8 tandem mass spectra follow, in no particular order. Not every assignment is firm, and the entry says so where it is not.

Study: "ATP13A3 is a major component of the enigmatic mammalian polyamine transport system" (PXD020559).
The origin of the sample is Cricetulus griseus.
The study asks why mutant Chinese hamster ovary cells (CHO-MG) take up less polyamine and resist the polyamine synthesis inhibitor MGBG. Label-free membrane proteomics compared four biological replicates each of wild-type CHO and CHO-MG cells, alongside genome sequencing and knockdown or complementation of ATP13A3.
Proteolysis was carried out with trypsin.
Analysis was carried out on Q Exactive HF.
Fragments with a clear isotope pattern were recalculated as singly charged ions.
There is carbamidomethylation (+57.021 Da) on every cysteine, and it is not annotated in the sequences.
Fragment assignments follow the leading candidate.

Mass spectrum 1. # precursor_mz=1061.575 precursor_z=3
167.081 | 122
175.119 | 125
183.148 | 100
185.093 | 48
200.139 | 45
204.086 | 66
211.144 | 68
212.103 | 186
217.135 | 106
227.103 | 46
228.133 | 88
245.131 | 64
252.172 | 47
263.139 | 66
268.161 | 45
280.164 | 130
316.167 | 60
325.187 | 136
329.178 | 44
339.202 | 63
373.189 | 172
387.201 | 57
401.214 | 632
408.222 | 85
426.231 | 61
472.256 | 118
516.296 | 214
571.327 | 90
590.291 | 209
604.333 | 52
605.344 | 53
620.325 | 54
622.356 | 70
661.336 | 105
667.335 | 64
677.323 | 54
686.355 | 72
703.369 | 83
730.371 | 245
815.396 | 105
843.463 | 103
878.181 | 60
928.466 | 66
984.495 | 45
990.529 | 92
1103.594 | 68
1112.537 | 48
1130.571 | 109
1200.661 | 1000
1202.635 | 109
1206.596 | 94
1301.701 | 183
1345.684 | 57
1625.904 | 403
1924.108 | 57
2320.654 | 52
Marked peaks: 175.119 = y_1+; 401.214 = y_3+; 730.371 = y_6+; 843.463 = y_7+; 990.529 = y_8+; 1103.594 = y_9+; 1200.661 = y_10+; 1301.701 = y_11+; 1625.904 = y_14+; 245.131 = b_2+; 373.189 = b_3+; 472.256 = b_4+; 571.327 = b_5+; 686.355 = b_6+; 815.396 = b_7+; 928.466 = b_8+; 1112.537 = b_10-H2O+; 217.135 = a_2+; 183.148 = internal-LP-CO; 200.139 = internal-QV-CO; 211.144 = internal-LP; 212.103 = internal-PN; 227.103 = internal-PE; 228.133 = internal-QV; 325.187 = internal-LPN; 426.231 = internal-PNLT
Sequence: MIQVVDEIDSIP[Oxidation]SLPNLTPLFITIDPER as its M+1 isotope
Probability: 90%
Modifications: oxidation on P12; Bond coverage: 16 of 27

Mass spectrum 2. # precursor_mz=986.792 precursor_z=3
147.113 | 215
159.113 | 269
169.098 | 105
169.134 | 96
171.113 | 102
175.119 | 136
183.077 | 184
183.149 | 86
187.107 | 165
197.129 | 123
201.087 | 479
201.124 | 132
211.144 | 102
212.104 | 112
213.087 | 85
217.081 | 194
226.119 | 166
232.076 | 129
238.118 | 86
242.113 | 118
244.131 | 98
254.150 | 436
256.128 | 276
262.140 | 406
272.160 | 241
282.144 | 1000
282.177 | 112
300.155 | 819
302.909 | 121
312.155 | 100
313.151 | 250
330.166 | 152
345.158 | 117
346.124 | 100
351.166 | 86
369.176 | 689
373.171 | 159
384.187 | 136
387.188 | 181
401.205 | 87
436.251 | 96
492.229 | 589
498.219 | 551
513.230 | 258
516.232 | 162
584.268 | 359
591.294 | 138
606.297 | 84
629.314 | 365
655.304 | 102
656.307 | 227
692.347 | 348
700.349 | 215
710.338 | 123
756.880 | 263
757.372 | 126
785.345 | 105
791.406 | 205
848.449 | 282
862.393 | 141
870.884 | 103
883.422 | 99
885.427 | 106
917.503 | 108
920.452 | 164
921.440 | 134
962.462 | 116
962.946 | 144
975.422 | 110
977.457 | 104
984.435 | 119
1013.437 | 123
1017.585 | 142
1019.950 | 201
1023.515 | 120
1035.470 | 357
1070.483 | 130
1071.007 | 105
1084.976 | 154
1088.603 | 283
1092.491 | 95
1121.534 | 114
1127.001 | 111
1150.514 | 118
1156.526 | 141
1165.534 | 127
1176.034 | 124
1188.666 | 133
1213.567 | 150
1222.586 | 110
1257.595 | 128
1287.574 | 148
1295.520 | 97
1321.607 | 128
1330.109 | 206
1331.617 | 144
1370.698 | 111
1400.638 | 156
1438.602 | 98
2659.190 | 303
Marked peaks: 147.113 = y_1+; 262.140 = y_2+; 492.229 = y_4+; 591.294 = y_5+; 692.347 = y_6+; 791.406 = y_7+; 920.452 = y_8+; 1035.470 = y_9+; 1150.514 = y_10+; 1287.574 = y_11+; 1400.638 = y_12+; 757.372 = y_13++; 1071.007 = y_18++; 962.462 = b_17++; 1019.950 = b_18++; 244.131 = y_2-H2O+; 373.171 = y_3-H2O+
Sequence: ASVSELACIY[Phospho]SALILHDDEVTVTEDK
Probability: 50%
Alternatives: ASVSELACIYS[Phospho]ALILHDDEVTVTEDK (25%); ASVS[Phospho]ELACIYSALILHDDEVTVTEDK (10%)
Protein's organism: Cricetulus griseus

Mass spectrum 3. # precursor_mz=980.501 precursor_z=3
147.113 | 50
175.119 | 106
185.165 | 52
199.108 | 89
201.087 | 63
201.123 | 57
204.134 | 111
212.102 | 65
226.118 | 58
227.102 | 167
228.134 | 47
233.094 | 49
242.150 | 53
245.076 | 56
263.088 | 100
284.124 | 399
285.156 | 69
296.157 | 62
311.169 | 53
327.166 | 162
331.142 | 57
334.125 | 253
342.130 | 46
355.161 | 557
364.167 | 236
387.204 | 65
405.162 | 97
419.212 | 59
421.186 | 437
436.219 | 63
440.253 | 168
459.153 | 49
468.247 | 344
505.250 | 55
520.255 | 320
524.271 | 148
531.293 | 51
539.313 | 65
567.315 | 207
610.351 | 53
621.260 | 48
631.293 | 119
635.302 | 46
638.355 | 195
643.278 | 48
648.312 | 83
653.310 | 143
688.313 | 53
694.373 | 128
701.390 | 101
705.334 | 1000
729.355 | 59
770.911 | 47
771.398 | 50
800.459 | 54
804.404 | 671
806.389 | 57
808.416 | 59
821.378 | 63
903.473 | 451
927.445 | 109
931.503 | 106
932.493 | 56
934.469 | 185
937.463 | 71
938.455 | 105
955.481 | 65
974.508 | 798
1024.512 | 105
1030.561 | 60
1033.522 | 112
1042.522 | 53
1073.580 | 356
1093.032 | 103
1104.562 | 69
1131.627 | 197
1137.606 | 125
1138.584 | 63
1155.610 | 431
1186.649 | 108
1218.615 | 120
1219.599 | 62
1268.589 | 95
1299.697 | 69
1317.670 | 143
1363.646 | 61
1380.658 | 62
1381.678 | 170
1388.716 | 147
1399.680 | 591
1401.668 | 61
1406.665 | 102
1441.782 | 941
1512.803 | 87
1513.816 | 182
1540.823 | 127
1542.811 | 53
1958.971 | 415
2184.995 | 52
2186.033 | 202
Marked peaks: 147.113 = y_1+; 204.134 = y_2+; 364.167 = y_3+; 421.186 = y_4+; 520.255 = y_5+; 648.312 = y_6+; 705.334 = y_7+; 804.404 = y_8+; 903.473 = y_9+; 974.508 = y_10+; 1073.580 = y_11+; 1186.649 = y_12+; 1540.823 = y_16+; 770.911 = y_16++; 1299.697 = y_26++; 245.076 = b_2+; 342.130 = b_3+; 653.310 = b_6+; 938.455 = b_9+; 1399.680 = b_13+; 631.293 = y_6-NH3+; 688.313 = y_7-NH3+; 635.302 = b_6-H2O+; 1268.589 = b_12-H2O+; 1381.678 = b_13-H2O+; 199.108 = internal-PT; 201.123 = internal-SI; 227.102 = internal-EP; 228.134 = internal-IN; 242.150 = internal-GAL; 284.124 = internal-PEG; 285.156 = internal-GIN; 355.161 = internal-PEGA; 468.247 = internal-PEGAL; 524.271 = internal-PPTLN[Deamidated]; 567.315 = internal-PEGALV
Sequence: DEPPTLN[Deamidated]GINFSIPEGALVAVVGQVGCGK
Probability: 55%
Alternatives: DEPPTLNGIN[Deamidated]FSIPEGALVAVVGQVGCGK (35%)
Protein's organism: Cricetulus griseus

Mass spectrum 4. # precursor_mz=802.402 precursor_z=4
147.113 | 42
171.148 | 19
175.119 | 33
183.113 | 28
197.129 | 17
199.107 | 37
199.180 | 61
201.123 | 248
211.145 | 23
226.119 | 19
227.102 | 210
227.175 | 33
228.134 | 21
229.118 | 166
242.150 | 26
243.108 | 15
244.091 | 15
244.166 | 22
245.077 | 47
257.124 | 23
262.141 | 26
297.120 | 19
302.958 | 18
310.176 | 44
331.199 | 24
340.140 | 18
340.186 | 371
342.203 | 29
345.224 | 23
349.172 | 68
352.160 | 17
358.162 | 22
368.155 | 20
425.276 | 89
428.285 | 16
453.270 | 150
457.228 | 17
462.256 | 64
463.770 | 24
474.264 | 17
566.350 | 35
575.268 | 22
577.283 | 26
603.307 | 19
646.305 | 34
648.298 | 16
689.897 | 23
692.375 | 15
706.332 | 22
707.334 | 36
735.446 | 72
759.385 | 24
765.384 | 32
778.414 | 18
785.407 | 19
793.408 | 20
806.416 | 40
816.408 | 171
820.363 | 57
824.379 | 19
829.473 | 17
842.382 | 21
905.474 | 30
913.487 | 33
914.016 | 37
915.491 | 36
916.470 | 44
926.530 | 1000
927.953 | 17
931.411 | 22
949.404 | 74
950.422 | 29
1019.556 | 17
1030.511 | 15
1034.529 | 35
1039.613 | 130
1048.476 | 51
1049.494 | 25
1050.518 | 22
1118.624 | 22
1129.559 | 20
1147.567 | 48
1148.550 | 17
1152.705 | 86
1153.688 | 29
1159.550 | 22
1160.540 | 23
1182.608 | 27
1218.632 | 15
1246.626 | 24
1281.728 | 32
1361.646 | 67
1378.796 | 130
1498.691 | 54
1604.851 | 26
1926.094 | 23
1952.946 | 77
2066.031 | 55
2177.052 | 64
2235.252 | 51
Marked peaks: 147.113 = y_1+; 262.141 = y_2+; 349.172 = y_3+; 462.256 = y_4+; 577.283 = y_5+; 706.332 = y_6+; 820.363 = y_7+; 949.404 = y_8+; 1048.476 = y_9+; 1147.567 = y_10+; 1246.626 = y_11+; 1361.646 = y_12+; 1498.691 = y_13+; 1952.946 = y_17+; 2066.031 = y_18+; 1182.608 = y_21++; 229.118 = b_2+; 342.203 = b_3+; 457.228 = b_4+; 842.382 = b_8+; 931.411 = y_8-H2O+; 1129.559 = y_10-H2O+; 2177.052 = y_19-NH3+; 824.379 = b_8-H2O+; 201.123 = a_2+; 242.150 = internal-AAV; 257.124 = internal-GQA; 352.160 = internal-HDV; 358.162 = internal-IDE; 707.334 = y_6+ isotope
Sequence: DLIDEGQAAVQLVNQLHDVVVENEDLSDK as its M+1 isotope
Probability: 95%
Modifications: none; Bond coverage: 19 of 28

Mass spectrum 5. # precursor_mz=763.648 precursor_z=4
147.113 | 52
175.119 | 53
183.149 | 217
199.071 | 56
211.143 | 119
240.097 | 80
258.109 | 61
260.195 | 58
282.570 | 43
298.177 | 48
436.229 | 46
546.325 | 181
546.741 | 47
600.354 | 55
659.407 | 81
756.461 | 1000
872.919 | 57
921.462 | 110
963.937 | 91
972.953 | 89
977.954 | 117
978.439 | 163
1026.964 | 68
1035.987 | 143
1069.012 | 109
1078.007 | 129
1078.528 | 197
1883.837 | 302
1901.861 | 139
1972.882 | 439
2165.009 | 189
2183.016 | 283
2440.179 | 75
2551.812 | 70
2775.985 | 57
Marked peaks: 147.113 = y_1+; 260.195 = y_2+; 546.325 = y_5+; 659.407 = y_6+; 756.461 = y_7+; 258.109 = b_2+; 1901.861 = b_17+; 1972.882 = b_18+; 2183.016 = b_20+; 240.097 = b_2-H2O+; 1883.837 = b_17-H2O+; 2165.009 = b_20-H2O+; 183.149 = internal-PI-CO; 211.143 = internal-PI; 298.177 = internal-PIS
Sequence: EQYEQILAFVQGTVAEGAPIIPISAQLK plus a calcium ion in place of two protons (+37.947 Da), site not determined
Probability: 40%
Alternatives: other (60%)

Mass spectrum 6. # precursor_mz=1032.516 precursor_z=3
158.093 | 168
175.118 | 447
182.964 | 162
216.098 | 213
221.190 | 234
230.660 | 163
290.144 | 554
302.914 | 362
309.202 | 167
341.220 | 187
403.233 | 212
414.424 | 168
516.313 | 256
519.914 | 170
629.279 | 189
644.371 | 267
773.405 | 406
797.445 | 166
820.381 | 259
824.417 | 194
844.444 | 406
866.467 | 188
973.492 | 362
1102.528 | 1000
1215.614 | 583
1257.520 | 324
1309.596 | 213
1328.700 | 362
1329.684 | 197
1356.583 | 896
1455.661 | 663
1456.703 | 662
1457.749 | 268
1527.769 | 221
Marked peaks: 175.118 = y_1+; 290.144 = y_2+; 403.233 = y_3+; 516.313 = y_4+; 644.371 = y_5+; 773.405 = y_6+; 844.444 = y_7+; 973.492 = y_8+; 1102.528 = y_9+; 1215.614 = y_10+; 1328.700 = y_11+; 216.098 = b_2+; 1257.520 = b_13+; 1356.583 = b_14+; 1455.661 = b_15+; 158.093 = y_1-NH3+; 341.220 = internal-VLAG
Sequence: SQD[Dehydrated]DEIGDGTTGVVVLAGALLEEAEQLLDR
Probability: 25%
Alternatives: SQDD[Dehydrated]EIGDGTTGVVVLAGALLEEAEQLLDR (25%); SQDDEIGD[Dehydrated]GTTGVVVLAGALLEEAEQLLDR (25%); SQDDE[Dehydrated]IGDGTTGVVVLAGALLEEAEQLLDR (10%); other (15%)

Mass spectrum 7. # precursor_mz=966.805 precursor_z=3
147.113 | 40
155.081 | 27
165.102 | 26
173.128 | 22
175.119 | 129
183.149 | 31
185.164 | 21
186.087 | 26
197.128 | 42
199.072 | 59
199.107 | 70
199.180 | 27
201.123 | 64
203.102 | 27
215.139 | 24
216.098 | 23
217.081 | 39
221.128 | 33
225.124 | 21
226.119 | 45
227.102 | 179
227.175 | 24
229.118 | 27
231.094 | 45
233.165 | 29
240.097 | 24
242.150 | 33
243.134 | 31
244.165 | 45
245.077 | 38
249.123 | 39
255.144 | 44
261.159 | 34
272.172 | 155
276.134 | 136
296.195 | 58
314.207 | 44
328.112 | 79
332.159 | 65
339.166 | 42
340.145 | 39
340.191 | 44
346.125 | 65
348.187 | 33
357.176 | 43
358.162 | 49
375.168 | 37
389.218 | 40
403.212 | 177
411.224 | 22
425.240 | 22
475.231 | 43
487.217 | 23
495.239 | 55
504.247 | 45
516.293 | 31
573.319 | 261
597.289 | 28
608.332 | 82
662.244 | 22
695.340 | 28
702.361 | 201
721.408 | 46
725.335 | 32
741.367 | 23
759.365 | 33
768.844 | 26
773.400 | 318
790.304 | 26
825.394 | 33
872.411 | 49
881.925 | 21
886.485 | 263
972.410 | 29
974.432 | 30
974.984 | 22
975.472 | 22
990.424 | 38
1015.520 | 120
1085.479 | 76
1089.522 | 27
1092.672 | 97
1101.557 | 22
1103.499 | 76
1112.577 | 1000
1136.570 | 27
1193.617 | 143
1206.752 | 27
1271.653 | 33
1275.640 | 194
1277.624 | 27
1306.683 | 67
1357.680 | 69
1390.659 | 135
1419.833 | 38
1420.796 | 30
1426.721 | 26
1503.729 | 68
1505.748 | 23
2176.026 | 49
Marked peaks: 175.119 = y_1+; 272.172 = y_2+; 403.212 = y_3+; 516.293 = y_4+; 573.319 = y_5+; 702.361 = y_6+; 773.400 = y_7+; 886.485 = y_8+; 1015.520 = y_9+; 1112.577 = y_10+; 1275.640 = y_11+; 1390.659 = y_12+; 217.081 = b_2+; 346.125 = b_3+; 255.144 = y_2-NH3+; 1101.557 = y_19-H2O++; 199.072 = b_2-H2O+; 328.112 = b_3-H2O+; 173.128 = internal-SL-CO; 186.087 = internal-GQ; 199.107 = internal-PE-CO; 199.180 = internal-LL-CO; 201.123 = internal-SL; 215.139 = internal-EI-CO; 216.098 = internal-QS; 225.124 = internal-EI-H2O; 227.102 = internal-PE; 227.175 = internal-LL; 229.118 = internal-ID; 233.165 = internal-LF-CO; 242.150 = internal-QI; 243.134 = internal-EI; 261.159 = internal-LF; 276.134 = internal-FQ; 296.195 = internal-SLL-H2O; 314.207 = internal-SLL; 357.176 = internal-QID; 389.218 = internal-LFQ; 411.224 = internal-PEIA; 504.247 = internal-FQID; 597.289 = internal-PEIAEG
Sequence: DTEM[Oxidation]GQQSLLFQIDYPEIAEGIMPR as its M+1 isotope
Probability: 85%
Alternatives: other (15%)
Modifications: oxidation on M4; Bond coverage: 14 of 24

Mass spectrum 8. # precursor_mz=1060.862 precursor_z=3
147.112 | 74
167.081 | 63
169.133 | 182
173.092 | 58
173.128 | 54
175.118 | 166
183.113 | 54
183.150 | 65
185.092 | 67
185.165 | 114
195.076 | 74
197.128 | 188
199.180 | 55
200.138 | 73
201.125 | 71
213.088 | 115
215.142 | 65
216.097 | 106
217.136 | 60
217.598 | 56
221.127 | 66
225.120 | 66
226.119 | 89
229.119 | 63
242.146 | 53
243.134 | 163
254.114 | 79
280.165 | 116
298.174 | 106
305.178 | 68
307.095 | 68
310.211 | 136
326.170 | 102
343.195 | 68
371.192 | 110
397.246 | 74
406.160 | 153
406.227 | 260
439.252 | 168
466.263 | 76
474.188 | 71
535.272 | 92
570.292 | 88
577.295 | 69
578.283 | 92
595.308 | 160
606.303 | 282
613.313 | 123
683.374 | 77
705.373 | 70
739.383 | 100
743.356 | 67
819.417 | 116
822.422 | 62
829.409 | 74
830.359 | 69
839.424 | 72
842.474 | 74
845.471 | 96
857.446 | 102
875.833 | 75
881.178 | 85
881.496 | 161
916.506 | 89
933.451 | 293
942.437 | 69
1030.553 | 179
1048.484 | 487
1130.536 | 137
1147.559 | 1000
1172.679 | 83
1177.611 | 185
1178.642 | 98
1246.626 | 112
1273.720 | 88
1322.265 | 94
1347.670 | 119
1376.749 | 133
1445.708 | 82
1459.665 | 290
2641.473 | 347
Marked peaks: 147.112 = y_1+; 305.178 = y_3+; 406.227 = y_4+; 535.272 = y_5+; 606.303 = y_6+; 705.373 = y_7+; 819.417 = y_8+; 933.451 = y_9+; 1048.484 = y_10+; 1147.559 = y_11+; 1246.626 = y_12+; 1347.670 = y_13+; 371.192 = b_4+; 613.313 = b_6+; 200.138 = y_2-H2O+; 201.125 = y_2-NH3+; 1130.536 = y_11-NH3+; 1459.665 = y_14-NH3+; 254.114 = b_3-H2O+; 466.263 = b_5-H2O+; 595.308 = b_6-H2O+; 343.195 = a_4+; 167.081 = internal-SP-H2O; 169.133 = internal-PV-CO; 185.092 = internal-SP; 197.128 = internal-PV; 216.097 = internal-SQ; 225.120 = internal-LE-H2O; 243.134 = internal-LE; 310.211 = internal-PVL; 439.252 = internal-PVLE
Sequence: SSPVLEM[Oxidation]LEESQELLETVVDNNVAETSAK as its M+3 isotope
Probability: 90%
Modifications: oxidation on M7; Bond coverage: 14 of 28